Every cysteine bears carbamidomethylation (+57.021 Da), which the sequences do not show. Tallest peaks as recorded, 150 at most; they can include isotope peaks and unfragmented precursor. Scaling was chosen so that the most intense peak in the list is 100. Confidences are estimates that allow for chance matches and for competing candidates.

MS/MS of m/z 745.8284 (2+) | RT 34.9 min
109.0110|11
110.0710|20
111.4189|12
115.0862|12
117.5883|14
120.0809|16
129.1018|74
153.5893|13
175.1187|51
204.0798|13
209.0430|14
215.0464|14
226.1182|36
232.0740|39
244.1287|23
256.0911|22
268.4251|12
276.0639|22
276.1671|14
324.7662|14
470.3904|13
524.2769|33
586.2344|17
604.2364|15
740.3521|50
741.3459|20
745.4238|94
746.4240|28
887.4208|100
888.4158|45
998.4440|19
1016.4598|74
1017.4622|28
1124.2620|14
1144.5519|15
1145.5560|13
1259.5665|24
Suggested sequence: ACDKEFSETFTR
Match probability: 0.99
Calculated monoisotopic mass: 1489.6507 Da | Matched intensity: 54% | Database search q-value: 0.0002 | Protein match: Novel STAND NTPase 5 domain-containing protein (NITMOv2_0746, A0A0K2G995) | Protein positions: 346-357 | Organism: Nitrospira moscoviensis | Precursor neutral mass: 1489.642 Da
Peak assignments: 887.4208: y(7), 1016.4598: y(8), 175.1187: y(1), 740.3521: y(6), 232.0740: b(2), 524.2769: y(4), 1017.4622: y(8) isotope, 1259.5665: y(10), 244.1287: internal DK, 276.0639: internal CD, 998.4440: y(8)-H2O, 586.2344: b(5)-H2O, 120.0809: imm(F), 604.2364: b(5), 1144.5519: y(9), 276.1671: y(2), 1145.5560: y(9) isotope, 204.0798: a(2)

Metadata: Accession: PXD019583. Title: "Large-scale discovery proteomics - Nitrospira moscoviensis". The sample was obtained from Nitrospira moscoviensis. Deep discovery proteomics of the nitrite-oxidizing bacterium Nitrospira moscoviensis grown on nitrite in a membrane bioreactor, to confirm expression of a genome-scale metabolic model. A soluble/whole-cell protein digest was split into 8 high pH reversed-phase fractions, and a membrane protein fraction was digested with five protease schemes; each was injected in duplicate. Sample details: run type: fraction series; strain: M-1; genome: NZ_CP011801.1; material: cells; medium: NOB mineral salts medium with nitrite; setting: membrane bioreactor, steady state; extract: soluble protein fraction, high pH reversed-phase fractionated; fraction: high pH fraction 3. Protein digestion was performed with trypsin. Instrument | Q Exactive.